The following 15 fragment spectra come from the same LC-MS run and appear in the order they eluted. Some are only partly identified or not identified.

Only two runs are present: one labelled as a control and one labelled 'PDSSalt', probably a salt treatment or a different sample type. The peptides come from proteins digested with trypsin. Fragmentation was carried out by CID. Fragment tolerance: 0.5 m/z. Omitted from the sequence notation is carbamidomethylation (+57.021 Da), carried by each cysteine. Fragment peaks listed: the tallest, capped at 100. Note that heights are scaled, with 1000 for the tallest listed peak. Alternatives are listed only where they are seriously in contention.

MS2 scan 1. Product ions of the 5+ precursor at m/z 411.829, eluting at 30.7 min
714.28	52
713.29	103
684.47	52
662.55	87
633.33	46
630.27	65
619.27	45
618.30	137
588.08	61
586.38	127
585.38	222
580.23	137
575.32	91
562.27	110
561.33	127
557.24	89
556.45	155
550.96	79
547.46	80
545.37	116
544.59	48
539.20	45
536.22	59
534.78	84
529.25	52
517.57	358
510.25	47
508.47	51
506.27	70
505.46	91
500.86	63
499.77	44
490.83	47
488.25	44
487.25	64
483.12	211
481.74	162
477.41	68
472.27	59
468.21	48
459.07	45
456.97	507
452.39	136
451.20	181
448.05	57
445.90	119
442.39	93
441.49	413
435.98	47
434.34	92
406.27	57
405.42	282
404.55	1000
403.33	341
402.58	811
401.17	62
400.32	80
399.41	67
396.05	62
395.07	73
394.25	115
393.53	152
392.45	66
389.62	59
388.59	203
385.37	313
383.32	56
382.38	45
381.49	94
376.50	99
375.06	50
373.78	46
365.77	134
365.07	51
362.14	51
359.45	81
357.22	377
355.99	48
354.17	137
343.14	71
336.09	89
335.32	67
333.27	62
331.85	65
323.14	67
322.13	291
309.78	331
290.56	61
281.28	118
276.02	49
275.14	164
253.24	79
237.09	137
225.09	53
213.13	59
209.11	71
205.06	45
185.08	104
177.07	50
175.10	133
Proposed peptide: IVHAAQRPHLSIPETEAGK selected as M+1
Estimated confidence: good, 90%
Chemical formula: C90H148N28O27
Measured neutral mass: 2054.109 Da (M+1 peak)
Peak assignments: 185.08 a2+; 213.13 b2+; 275.14 y3+; 322.13 a3+; 404.55 b11+++ or y4+; 517.57 b14+++; 662.55 b12++

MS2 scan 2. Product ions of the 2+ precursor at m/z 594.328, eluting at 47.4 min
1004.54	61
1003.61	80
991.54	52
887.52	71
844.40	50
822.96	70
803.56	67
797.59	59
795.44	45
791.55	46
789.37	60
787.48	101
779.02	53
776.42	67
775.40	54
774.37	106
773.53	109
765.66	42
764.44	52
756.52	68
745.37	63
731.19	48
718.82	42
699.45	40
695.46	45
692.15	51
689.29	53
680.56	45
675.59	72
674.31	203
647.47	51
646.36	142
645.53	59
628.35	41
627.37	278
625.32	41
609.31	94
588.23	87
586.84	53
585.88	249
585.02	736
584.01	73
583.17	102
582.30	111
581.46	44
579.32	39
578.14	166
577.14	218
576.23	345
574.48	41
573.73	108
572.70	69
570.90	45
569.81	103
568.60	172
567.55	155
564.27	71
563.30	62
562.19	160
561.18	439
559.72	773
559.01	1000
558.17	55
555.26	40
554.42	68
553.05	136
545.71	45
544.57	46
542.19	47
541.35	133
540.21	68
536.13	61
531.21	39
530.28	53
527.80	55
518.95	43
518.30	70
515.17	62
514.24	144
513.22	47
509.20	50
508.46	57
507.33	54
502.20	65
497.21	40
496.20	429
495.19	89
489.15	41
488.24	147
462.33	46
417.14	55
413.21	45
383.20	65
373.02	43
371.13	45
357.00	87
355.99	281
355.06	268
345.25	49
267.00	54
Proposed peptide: GLELQSAAELR selected as M+1
Estimated confidence: good, 85%
Chemical formula: C50H87N15O18
Measured neutral mass: 1186.641 Da (M+1 peak)
Peak assignments: 413.21 b4+; 417.14 y3+; 488.24 y4+; 489.15 y4+ isotope; 541.35 b5+; 585.02 prec-H2O++; 646.36 y6+; 647.47 y6+ isotope; 774.37 y7+; 775.40 y7+ isotope; 887.52 y8+

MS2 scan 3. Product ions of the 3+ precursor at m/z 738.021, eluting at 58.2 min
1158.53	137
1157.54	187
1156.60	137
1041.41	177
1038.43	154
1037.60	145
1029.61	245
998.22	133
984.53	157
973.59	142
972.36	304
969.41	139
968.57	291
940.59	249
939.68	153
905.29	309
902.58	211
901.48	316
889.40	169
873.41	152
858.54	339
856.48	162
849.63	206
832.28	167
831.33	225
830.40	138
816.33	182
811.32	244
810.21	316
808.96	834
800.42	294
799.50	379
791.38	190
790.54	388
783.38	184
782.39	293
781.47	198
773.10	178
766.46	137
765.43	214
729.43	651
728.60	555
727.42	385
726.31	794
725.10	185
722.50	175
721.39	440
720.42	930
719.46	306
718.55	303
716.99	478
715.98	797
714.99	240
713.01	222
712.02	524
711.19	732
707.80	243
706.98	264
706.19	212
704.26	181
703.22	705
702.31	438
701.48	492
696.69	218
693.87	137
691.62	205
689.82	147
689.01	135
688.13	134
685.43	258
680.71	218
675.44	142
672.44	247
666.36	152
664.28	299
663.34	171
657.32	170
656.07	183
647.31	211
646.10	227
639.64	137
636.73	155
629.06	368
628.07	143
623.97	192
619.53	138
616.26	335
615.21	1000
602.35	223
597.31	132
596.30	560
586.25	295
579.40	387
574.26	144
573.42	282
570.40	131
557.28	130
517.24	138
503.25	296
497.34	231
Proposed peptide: LLGNVVWSN[Deamidated]GPENSEPAEGNK
Estimated confidence: good, 85%
Chemical formula: C95H146N26O35
Measured neutral mass: 2211.041 Da
Peak assignments: 497.34 b5+; 586.25 y11++; 596.30 b6+; 597.31 b6+ isotope; 615.21 y6+ or y12++; 672.44 y13++; 691.62 b13++; 715.98 y14++; 782.39 b7+; 783.38 b7+ isotope; 790.54 b15-H2O++; 799.50 b15++; 808.96 y15++; 831.33 y8+; 858.54 y16++; 984.53 b9+

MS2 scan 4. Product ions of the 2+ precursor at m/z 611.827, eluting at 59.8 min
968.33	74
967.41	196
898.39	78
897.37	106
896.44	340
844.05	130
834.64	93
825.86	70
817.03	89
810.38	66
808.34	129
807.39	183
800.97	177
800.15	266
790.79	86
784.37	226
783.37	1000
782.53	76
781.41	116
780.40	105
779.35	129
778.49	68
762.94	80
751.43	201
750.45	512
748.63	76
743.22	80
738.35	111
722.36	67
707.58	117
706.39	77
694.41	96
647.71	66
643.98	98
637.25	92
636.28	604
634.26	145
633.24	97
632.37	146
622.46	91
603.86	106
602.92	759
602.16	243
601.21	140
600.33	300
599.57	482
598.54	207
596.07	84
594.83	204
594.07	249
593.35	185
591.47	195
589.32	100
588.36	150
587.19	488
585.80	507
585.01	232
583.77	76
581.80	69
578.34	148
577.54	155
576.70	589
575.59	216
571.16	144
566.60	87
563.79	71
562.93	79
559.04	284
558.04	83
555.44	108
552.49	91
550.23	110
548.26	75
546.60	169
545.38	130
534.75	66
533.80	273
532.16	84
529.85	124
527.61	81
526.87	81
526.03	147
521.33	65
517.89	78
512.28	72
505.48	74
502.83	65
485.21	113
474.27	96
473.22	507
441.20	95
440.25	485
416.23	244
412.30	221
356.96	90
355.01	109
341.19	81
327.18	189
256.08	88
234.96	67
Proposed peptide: GVVALFYGN[Deamidated]GPK
Estimated confidence: good, 95%
Chemical formula: C58H87N13O16
Measured neutral mass: 1221.639 Da
Peak assignments: 256.08 b3+; 327.18 b4+; 412.30 a5+; 416.23 y4+; 440.25 b5+; 441.20 b5+ isotope; 473.22 y5+; 474.27 y5+ isotope; 533.80 y10++; 602.92 prec-H2O++; 636.28 y6+; 637.25 y6+ isotope; 722.36 a7+; 750.45 b7+; 751.43 b7+ isotope; 783.37 y7+; 784.37 y7+ isotope; 807.39 b8+; 896.44 y8+; 897.37 y8+ isotope; 967.41 y9+; 968.33 y9+ isotope

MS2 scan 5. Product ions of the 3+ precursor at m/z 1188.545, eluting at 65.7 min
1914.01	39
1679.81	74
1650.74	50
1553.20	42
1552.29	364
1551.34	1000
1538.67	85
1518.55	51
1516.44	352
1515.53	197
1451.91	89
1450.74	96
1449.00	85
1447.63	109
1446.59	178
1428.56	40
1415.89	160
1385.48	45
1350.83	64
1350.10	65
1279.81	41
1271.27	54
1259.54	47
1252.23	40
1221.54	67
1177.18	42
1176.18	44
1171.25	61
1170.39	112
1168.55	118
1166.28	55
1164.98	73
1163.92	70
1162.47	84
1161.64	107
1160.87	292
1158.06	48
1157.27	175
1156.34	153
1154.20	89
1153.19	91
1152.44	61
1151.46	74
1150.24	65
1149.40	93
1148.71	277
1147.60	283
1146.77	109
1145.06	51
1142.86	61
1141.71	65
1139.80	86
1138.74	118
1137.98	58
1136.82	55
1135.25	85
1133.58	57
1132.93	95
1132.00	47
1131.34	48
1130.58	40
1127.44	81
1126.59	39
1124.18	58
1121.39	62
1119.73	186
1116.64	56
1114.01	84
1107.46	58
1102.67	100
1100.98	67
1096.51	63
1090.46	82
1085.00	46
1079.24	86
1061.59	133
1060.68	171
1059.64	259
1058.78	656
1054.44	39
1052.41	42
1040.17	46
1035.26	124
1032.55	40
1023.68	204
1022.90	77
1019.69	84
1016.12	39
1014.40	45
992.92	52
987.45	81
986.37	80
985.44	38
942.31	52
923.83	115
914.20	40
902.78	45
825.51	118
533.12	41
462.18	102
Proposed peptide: LSGDDVGELHYHYYPVQAAPVEQEMAEAPSAST selected as M+2
Estimated confidence: fair, 65%
Next best: LSGDDVGELHYHYYPVQ[Deamidated]AAPVEQEMAEAPSAST selected as M+1 (speculative, 15%); LSGDDVGELHYHYYPVQAAPVEQ[Deamidated]EMAEAPSAST selected as M+1 (speculative, 5%)
Measured neutral mass: 3562.613 Da (M+2 peak)
Peak assignments (best match): 462.18 y5+; 533.12 y6+; 825.51 b14++; 923.83 b16++; 987.45 b17++; 1022.90 b18++; 1058.78 b19++; 1147.60 b21-H2O++; 1168.55 b11-H2O+; 1428.56 y14-H2O+; 1446.59 y14+; 1447.63 y14+ isotope; 1450.74 b26++ or y26-H2O++; 1515.53 b27++

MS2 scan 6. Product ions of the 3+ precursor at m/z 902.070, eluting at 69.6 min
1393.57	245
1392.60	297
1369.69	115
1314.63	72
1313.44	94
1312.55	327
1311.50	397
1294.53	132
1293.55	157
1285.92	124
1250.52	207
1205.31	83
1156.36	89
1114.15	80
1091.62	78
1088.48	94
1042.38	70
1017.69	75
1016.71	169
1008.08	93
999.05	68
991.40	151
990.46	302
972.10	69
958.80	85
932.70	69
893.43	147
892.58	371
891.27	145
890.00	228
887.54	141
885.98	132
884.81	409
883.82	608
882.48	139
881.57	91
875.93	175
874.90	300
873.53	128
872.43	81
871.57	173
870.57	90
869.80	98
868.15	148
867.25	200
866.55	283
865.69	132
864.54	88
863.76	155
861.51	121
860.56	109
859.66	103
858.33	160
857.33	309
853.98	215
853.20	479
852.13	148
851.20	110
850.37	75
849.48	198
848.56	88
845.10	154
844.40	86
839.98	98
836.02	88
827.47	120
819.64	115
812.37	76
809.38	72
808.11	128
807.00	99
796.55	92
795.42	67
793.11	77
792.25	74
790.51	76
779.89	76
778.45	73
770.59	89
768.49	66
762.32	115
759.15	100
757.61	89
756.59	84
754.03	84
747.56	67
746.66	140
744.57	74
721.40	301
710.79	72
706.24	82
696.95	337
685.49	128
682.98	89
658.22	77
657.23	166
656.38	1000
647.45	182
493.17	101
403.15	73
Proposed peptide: FEGGSGQEVVTSDVPSNMQDFVMDK selected as M+1
Estimated confidence: good, 90%
Chemical formula: C114H175N29O43S2
Measured neutral mass: 2703.188 Da (M+1 peak)
Peak assignments: 647.45 b13++; 656.38 y11++; 696.95 b14++; 779.89 b16-H2O++; 792.25 b8+; 807.00 y14++; 857.33 y15++; 882.48 y7+; 891.27 b9+; 990.46 b10+; 991.40 b10+ isotope; 1091.62 b11+; 1293.55 b13+; 1294.53 b13+ isotope; 1311.50 y11+; 1312.55 y11+ isotope; 1392.60 b14+; 1393.57 b14+ isotope

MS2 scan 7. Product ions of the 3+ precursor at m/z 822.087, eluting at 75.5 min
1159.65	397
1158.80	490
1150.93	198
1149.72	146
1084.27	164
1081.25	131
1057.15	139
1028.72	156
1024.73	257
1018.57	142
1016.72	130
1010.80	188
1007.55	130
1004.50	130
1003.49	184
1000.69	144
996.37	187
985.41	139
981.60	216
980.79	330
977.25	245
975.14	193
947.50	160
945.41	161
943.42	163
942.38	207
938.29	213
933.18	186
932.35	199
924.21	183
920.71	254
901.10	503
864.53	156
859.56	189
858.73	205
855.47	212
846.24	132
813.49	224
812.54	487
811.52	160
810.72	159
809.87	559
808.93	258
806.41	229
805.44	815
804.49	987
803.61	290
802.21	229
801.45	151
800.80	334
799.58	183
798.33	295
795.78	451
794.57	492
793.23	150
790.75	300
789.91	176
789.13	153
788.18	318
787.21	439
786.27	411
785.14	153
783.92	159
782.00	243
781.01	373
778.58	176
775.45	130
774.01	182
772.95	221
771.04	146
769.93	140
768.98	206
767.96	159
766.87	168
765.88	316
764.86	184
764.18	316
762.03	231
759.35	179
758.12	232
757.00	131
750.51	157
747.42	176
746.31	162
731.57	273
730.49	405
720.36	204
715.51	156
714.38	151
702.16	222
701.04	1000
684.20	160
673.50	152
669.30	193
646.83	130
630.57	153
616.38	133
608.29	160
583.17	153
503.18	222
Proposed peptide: TNDLAGDGTTTSVILAQGMIAEGVK selected as M+2
Estimated confidence: fair, 80%
Measured neutral mass: 2463.239 Da (M+2 peak)
Peak assignments: 503.18 y5+; 616.38 y6+; 730.49 b15++; 747.42 y7+; 765.88 b16++; 804.49 y8+; 809.87 y16++; 924.21 b19++; 932.35 y9+; 980.79 b20++; 1003.49 y10+; 1004.50 y10+ isotope; 1158.80 b24++

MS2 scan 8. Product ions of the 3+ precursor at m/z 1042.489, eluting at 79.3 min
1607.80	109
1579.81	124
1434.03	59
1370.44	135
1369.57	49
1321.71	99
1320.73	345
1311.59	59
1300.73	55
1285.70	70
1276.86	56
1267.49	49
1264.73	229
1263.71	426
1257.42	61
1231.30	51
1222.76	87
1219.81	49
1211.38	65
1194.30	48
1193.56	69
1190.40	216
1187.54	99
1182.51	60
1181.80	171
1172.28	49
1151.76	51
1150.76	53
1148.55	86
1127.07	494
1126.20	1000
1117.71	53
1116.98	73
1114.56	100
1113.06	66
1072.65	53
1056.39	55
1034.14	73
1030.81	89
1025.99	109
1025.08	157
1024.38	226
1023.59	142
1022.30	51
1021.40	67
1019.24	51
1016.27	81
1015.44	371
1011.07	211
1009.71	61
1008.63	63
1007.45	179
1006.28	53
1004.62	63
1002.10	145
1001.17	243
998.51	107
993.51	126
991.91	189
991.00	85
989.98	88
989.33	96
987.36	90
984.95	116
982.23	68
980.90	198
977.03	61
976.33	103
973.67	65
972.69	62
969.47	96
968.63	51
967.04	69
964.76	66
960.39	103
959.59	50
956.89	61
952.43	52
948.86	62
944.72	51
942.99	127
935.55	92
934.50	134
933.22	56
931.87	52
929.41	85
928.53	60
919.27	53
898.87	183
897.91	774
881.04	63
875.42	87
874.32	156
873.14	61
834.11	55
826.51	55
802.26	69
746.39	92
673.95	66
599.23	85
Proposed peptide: CPEVLFQPSMIGMEAAGIHEATYNSIMK selected as M+1
Estimated confidence: tentative, 40%
Next best: CPEVLFQ[Deamidated]PSMIGMEAAGIHEATYNSIMK (speculative, 15%); CPEVLFQPSMIGMEAAGIHEATYN[Deamidated]SIMK (speculative, 5%)
Measured neutral mass: 3124.445 Da (M+1 peak)
Peak assignments (best match): 599.23 b5+; 746.39 b6+; 874.32 b7+; 875.42 b7+ isotope; 968.63 y18++; 1034.14 y19++; 1056.39 y9+; 1126.20 y21++; 1190.40 y22++; 1193.56 y10+; 1263.71 y23++

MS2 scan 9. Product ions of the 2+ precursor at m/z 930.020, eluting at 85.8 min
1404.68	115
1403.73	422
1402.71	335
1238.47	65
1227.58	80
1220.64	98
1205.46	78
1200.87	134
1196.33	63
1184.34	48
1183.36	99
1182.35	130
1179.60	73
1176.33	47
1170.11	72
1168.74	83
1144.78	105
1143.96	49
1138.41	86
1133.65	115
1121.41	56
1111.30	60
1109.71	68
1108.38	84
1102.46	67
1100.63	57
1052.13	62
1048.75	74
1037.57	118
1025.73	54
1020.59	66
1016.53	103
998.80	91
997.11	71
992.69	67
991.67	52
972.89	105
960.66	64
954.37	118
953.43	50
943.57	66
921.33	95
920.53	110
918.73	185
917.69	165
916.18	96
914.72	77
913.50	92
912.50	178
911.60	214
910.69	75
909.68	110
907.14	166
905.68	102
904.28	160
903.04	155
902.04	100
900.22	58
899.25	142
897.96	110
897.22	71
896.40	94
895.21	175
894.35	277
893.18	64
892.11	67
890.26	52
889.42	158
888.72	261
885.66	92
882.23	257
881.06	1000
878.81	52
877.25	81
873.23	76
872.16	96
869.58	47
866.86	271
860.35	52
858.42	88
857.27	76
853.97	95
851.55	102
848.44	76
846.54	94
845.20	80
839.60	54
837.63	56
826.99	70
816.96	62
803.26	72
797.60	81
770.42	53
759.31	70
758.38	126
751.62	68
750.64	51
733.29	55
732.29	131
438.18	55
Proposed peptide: GVLSVPEFILAGDNLVSK selected as M+1
Estimated confidence: fair, 65%
Measured neutral mass: 1858.025 Da (M+1 peak)
Peak assignments: 438.18 b5-H2O+; 732.29 y7+; 733.29 y7+ isotope; 851.55 y16++; 920.53 prec-H2O++; 1037.57 b10-H2O+; 1402.71 y13+

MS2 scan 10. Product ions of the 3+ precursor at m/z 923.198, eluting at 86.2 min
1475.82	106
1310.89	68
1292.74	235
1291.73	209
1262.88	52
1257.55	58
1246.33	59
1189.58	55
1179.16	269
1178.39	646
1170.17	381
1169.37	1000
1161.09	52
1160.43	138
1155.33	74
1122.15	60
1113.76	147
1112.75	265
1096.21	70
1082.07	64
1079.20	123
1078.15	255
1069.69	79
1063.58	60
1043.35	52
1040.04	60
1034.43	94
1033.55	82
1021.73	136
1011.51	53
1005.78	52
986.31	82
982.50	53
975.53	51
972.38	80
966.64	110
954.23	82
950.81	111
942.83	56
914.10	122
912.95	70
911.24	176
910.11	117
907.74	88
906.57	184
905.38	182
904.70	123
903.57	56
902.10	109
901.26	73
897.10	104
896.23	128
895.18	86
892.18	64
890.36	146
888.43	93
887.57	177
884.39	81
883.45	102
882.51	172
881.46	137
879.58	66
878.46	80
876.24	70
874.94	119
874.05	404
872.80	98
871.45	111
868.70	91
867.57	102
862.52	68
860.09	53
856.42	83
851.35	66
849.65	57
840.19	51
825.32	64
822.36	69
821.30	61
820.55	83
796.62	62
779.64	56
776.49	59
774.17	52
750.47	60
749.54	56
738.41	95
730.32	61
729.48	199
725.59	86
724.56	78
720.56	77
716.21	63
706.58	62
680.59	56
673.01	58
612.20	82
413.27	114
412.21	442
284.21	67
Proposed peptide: LGVPTTIHSLGGAASLPDLVAALSLPPAK selected as M+1
Estimated confidence: good, 90%
Chemical formula: C126H212N32O37
Measured neutral mass: 2766.572 Da (M+1 peak)
Peak assignments: 412.21 y4+; 413.27 y4+ isotope; 612.20 y6+; 725.59 y7+; 729.48 b16-H2O++; 738.41 b16++; 796.62 y8+; 867.57 y9+; 874.05 y19++; 878.46 a9+; 901.26 b19++; 906.57 b9+; 907.74 b9+ isotope; 950.81 b20++; 966.64 y10+; 986.31 b21++; 1021.73 b22++; 1043.35 y22++; 1078.15 b23++; 1112.75 b24-H2O++; 1169.37 b25-H2O++; 1178.39 b25++; 1291.73 y13+; 1310.89 b28++; 1475.82 b16+

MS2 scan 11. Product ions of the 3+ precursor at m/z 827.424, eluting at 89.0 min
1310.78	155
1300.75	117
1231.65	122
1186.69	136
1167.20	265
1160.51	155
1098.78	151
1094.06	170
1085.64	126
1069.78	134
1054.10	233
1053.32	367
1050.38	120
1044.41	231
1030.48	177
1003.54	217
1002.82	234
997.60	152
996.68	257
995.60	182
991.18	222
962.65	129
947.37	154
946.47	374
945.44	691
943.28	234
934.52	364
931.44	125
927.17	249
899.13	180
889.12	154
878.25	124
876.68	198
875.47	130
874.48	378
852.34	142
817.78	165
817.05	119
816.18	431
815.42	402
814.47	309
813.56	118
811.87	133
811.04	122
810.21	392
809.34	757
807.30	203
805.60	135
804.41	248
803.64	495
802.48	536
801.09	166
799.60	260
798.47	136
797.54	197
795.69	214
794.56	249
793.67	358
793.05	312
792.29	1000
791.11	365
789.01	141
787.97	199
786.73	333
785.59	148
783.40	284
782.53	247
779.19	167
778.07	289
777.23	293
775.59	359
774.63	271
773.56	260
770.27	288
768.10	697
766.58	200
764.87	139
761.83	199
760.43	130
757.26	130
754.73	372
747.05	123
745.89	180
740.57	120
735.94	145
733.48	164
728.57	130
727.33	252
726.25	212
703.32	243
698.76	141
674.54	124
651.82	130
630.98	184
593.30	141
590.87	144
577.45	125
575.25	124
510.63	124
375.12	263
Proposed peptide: GILSQLDFAPSGICSMVQVTDLK selected as M+1
Estimated confidence: firm, 99%
Chemical formula: C108H179N27O35S2
Measured neutral mass: 2479.250 Da (M+1 peak)
Peak assignments: 375.12 y3+; 575.25 y5+; 703.32 y6+; 727.33 b7+; 768.10 y14++; 802.48 y7+; 874.48 b8+; 875.47 b8+ isotope; 889.12 b17++; 934.52 y17++; 945.44 b9+; 946.47 b9+ isotope; 991.18 y18++; 1053.32 b20++; 1098.78 y20++; 1167.20 b22++; 1186.69 b12+

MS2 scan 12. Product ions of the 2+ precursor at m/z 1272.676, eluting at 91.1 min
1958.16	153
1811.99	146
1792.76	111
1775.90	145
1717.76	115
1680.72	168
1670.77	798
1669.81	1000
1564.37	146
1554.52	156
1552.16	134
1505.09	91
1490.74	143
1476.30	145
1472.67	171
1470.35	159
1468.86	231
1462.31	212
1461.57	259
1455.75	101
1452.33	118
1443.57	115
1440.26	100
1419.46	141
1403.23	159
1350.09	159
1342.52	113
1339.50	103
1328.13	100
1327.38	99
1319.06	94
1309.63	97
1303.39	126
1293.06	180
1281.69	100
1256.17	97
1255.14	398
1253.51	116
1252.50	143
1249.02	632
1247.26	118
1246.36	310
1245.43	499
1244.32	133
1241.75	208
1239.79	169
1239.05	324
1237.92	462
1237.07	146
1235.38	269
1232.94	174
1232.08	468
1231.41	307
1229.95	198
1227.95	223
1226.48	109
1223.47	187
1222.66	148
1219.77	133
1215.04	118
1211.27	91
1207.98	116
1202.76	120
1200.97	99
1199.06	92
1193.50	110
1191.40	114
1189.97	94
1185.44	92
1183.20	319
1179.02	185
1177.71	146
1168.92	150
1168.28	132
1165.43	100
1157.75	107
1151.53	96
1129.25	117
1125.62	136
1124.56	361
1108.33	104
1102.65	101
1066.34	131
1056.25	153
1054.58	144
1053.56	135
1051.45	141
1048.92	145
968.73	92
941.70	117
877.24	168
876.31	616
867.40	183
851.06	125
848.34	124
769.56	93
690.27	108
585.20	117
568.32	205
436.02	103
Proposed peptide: TTMVPAFQSLETIAGEVSIAPVPGK selected as M+1
Estimated confidence: tentative, 40%
Measured neutral mass: 2543.337 Da (M+1 peak)
Peak assignments: 568.32 y6+; 848.34 a8+; 867.40 y9+; 876.31 b8+; 877.24 b8+ isotope; 1053.56 y11+; 1056.25 y21++; 1124.56 y12+; 1125.62 y12+ isotope; 1237.92 y13+; 1239.05 y13+ isotope; 1419.46 b13+; 1472.67 b14-H2O+; 1490.74 b14+; 1775.90 b17+

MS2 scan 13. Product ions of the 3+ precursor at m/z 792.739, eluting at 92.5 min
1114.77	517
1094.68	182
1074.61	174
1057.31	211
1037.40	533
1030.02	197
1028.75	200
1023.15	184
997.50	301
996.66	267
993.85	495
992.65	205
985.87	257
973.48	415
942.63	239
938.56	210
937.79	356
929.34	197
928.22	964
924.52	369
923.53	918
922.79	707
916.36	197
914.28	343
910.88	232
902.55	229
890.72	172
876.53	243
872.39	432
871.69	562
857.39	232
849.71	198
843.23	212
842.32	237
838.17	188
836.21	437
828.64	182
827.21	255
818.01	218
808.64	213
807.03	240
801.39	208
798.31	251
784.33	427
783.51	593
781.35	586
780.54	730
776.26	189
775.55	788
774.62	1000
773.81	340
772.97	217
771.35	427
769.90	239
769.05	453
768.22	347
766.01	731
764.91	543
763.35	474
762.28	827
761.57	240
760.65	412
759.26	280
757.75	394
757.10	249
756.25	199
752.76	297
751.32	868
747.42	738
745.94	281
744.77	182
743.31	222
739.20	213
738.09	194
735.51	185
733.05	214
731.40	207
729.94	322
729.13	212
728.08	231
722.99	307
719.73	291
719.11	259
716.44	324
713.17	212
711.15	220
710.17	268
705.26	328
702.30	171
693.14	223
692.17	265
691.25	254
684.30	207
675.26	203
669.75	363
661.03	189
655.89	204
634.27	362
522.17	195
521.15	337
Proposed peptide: NSGQVDTVISQAQATLGALMSQR selected as M+1
Estimated confidence: fair, 75%
Measured neutral mass: 2375.195 Da (M+1 peak)
Peak assignments: 521.15 y4+; 634.27 y5+; 684.30 b7-H2O+; 702.30 b7+; 705.26 y6+; 731.40 y14++; 751.32 b15++; 762.28 y7+; 763.35 y7+ isotope; 801.39 b8+; 836.21 b17++; 871.69 b18++; 928.22 b19++; 993.85 b20++; 1037.40 b21++

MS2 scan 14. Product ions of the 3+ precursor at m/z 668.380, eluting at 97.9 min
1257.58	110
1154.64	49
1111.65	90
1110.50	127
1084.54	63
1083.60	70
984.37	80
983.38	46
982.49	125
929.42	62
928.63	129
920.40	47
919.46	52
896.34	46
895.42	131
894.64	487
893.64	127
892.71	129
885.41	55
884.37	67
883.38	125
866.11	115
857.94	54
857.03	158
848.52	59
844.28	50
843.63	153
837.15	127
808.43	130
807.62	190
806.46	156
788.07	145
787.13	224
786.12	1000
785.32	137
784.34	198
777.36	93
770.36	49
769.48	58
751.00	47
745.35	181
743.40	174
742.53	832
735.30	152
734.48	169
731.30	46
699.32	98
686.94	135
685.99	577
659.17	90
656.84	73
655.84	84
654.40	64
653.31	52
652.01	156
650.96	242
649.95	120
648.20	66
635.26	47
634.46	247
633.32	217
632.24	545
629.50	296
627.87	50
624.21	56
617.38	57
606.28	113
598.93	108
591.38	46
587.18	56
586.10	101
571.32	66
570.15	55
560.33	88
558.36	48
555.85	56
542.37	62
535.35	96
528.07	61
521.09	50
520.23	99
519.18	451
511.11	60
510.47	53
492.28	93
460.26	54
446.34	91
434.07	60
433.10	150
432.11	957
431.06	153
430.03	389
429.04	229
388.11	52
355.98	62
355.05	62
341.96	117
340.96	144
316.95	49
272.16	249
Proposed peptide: IGGTVLEVTNVLAEAFAVAK selected as M+1
Estimated confidence: good, 90%
Chemical formula: C91H152N22O28
Measured neutral mass: 2002.118 Da (M+1 peak)
Peak assignments: 388.11 y4+; 535.35 y5+; 542.37 b11++; 598.93 b12++; 606.28 y6+; 617.38 y12++; 634.46 b13++; 699.32 b14++; 731.30 y14++; 734.48 b15++; 769.48 b8+; 806.46 y8+; 843.63 b17++; 928.63 b19++; 1083.60 b11+

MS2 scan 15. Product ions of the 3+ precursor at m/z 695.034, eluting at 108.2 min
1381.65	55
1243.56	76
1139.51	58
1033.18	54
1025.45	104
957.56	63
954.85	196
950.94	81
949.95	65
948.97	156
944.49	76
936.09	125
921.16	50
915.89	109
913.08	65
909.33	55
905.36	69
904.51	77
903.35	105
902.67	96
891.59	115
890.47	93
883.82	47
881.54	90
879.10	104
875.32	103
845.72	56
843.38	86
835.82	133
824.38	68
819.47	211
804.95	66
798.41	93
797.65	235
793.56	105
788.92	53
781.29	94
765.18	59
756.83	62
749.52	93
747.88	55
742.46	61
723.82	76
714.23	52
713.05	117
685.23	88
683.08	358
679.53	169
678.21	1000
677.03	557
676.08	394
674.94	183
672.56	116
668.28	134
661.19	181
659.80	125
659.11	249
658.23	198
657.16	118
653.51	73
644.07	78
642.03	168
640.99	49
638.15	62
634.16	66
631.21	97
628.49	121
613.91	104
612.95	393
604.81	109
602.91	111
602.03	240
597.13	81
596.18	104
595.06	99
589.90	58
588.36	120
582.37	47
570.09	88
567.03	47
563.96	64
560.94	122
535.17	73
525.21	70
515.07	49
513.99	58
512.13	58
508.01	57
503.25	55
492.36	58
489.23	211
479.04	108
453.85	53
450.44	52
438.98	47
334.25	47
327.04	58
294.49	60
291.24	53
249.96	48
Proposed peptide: NAMLSTFLFLDQIVWAGR selected as M+1
Estimated confidence: fair, 70%
Measured neutral mass: 2082.080 Da (M+1 peak)
Peak assignments: 489.23 y4+; 560.94 b10-H2O++; 570.09 b10++; 588.36 y5+; 659.80 y11++; 747.88 b13++; 797.65 b14++; 881.54 b15-H2O++; 890.47 b15++; 944.49 y8+; 948.97 y16++; 954.85 b17++; 1025.45 b9+; 1381.65 b12+